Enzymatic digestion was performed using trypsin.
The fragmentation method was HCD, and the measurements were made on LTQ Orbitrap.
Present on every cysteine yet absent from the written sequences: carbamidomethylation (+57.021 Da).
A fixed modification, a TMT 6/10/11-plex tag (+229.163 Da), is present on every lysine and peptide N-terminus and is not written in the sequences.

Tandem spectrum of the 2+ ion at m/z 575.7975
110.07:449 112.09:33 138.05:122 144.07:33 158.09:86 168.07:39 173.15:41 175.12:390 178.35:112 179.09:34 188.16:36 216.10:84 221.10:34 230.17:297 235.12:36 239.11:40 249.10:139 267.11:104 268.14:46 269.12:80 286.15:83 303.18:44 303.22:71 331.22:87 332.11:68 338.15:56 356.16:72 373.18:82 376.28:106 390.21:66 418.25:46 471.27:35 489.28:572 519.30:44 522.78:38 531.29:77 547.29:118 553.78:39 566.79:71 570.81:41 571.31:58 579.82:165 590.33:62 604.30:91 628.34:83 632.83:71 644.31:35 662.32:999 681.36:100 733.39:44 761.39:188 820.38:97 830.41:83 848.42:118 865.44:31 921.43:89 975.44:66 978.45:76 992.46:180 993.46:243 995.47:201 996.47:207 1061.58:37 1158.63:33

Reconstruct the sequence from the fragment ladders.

The 2+ precursor at m/z 575.7975 corresponds to a neutral mass of 1149.580 Da.

The y series is read from the C-terminus and starts from water plus a proton (19.018):
y1 175.12: +156.10 = R
y2 303.18: +128.06 = Q
y3 390.21: +87.03 = S
y4 489.28: +99.07 = V
y5 604.30: +115.02 = D
y7 820.38: +216.08 = a gap consistent with D + T, or E + S
Interval from the last y ion to the full peptide (MH+): 330.21 = T with the terminal +229.16

With a proton (1.007) as the starting point, the b ladder from the N-terminus reads:
b1 331.22: +330.21 = T with the terminal +229.16
b2 418.25: +87.03 = S
b3 547.29: +129.04 = E
b4 662.32: +115.03 = D
b5 761.39: +99.07 = V
b6 848.42: +87.03 = S
Subtract the last b ion from the whole peptide (MH+, less water): 284.16 = a gap consistent with Q + R

Calculated mass 1149.583 Da; matched peptide TSEDVSQR.

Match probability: 0.99
Explained peaks:
- 662.32: b4
- 489.28: y4
- 175.12: y1
- 230.17: cleaved tag
- 761.39: b5
- 547.29: b3
- 848.42: b6
- 820.38: y7
- 604.30: y5
- 331.22: b1
- 158.09: y1-NH3
- 216.10: internal-SQ
- 286.15: y2-NH3
- 830.41: b6-H2O
- 373.18: y3-NH3
- 566.79: precursor-H2O²⁺
- 303.22: a1
- 332.11: internal-SED
- 390.21: y3
- 418.25: b2
- 303.18: y2
- 733.39: a5
- 519.30: a3
- 471.27: y4-H2O
- 644.31: b4-H2O
- 112.09: immonium R-NH3